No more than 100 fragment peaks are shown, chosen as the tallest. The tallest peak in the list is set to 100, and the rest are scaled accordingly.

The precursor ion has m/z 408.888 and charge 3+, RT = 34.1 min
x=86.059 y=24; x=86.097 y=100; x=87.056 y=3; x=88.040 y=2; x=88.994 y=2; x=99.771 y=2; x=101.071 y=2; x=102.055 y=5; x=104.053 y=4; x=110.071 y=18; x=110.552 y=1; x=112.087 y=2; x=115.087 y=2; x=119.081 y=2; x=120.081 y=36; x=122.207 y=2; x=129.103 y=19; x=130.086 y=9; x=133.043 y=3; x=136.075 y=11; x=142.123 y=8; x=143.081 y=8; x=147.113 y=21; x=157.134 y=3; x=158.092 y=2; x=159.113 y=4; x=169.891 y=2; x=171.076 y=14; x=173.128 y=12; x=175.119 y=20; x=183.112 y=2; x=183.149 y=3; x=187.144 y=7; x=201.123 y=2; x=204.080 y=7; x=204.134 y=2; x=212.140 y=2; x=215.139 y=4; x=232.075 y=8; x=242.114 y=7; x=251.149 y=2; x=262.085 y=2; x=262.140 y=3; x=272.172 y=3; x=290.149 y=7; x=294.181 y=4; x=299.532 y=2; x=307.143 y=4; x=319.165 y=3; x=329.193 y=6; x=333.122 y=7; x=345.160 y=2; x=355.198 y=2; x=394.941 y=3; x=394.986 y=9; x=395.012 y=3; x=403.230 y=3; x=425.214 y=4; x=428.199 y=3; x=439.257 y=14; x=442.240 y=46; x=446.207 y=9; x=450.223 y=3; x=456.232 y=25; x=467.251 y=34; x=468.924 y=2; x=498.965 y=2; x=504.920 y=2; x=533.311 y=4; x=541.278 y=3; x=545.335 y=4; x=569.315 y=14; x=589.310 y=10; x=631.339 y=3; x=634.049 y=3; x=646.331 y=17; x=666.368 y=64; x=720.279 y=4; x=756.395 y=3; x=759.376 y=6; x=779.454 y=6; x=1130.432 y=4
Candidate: LTC[Carbamidomethyl]ALPLGSHR [99%]
Modifications: carbamidomethylation on C3; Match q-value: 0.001; Organism: Schistosoma mansoni; Residues whose order the peaks leave open: L1-T2, C3-A4, G8-H10
Peaks accounted for:
mz,ion
86.097,imm L/I
110.071,imm H
112.087,imm R-NH3
133.043,imm C(cam)
158.092,y1-NH3
175.119,y1
187.144,a2
215.139,b2
333.122,int. TC[Carbamidomethyl]A
345.160,int. C[Carbamidomethyl]AL
355.198,int. PLGS
428.199,b4-H2O
446.207,b4
456.232,y4
541.278,b5-H2O
569.315,y5
666.368,y6
779.454,y7

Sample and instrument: Sample: Schistosoma mansoni. Sample conditions: material: esophageal fragment; time: adult, 45 days after mouse infection. Digestion protease: trypsin.